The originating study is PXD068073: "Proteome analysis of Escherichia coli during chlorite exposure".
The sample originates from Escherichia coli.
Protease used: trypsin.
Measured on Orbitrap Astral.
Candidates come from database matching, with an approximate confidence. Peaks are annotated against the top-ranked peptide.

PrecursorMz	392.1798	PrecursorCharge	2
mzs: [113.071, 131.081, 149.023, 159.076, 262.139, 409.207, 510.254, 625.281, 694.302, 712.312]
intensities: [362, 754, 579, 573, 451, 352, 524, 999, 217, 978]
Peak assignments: y2 +DK 262.139; y3 +F 409.207; y4 +T 510.254; y5 +D 625.281; y6 +S 712.312; b2 +AS 159.076; y6-H2O 694.302; a2 131.081
Assignment: ASDTFDK
Reliability: 0.99
Mods: none
Elemental formula: C33H50N8O14
Calculated mass: 782.3446 Da
Precursor mass error: +0.5 ppm
Share of listed intensity explained: 84%
Protein: Periplasmic chaperone Spy (spy, Q8XDZ4)
Position in protein: 92-98
Species: Escherichia coli
Measured neutral mass: 782.345 Da
Termini: one end was not made by the enzyme